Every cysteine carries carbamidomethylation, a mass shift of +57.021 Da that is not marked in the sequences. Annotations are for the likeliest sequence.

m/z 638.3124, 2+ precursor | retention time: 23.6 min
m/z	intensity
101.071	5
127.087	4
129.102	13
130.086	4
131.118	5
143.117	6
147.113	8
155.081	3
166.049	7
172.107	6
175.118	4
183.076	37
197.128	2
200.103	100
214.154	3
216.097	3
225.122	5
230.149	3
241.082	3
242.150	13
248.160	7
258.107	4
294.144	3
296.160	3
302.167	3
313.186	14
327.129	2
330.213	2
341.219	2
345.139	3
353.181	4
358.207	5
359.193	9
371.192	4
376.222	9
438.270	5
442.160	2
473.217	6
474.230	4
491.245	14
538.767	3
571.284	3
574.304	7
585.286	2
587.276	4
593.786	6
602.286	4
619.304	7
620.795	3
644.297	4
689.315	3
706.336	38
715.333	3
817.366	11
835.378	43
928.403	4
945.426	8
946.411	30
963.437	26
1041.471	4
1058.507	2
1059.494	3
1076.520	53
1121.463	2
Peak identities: 101.071 [imm(Q)] | 129.102 [y1-H2O] | 130.086 [y1-NH3] | 147.113 [y1] | 172.107 [a2] | 183.076 [b2-NH3] | 200.103 [b2] | 214.154 [int. QL-CO] | 216.097 [int. SQ] | 230.149 [y2-H2O] | 242.150 [int. QL] | 248.160 [y2] | 258.107 [int. QE] | 296.160 [b3-NH3] | 313.186 [b3] | 327.129 [int. QES-H2O] | 345.139 [int. QES] | 353.181 [int. LQE-H2O] | 358.207 [y3-H2O] | 359.193 [y3-NH3] | 371.192 [int. LQE] | 376.222 [y3] | 473.217 [y8-H2O^2] | 491.245 [y4] | 538.767 [y9^2] | 593.786 [y10-H2O^2] | 619.304 [y5] | 689.315 [y6-NH3] | 706.336 [y6] | 817.366 [y7-H2O] | 835.378 [y7] | 945.426 [y8-H2O] | 946.411 [y8-NH3] | 963.437 [y8] | 1058.507 [y9-H2O] | 1059.494 [y9-NH3] | 1076.520 [y9]
Best hit: AQLQESQDQTK (99%)
PTMs: none; Calculated mass: 1274.6103 Da; Precursor mass error: -0.0 ppm; Intensity explained: 83%; Backbone bonds with an ion: 9 of 10; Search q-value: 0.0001; From protein: Golgb1 protein (Golgb1, B2RWW2); Residues: 2899-2909; Protein's organism: Mus musculus; Measured neutral mass: 1274.610 Da

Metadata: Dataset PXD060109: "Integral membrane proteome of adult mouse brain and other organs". Sample source (organism): Mus musculus. The proteins were cleaved with trypsin.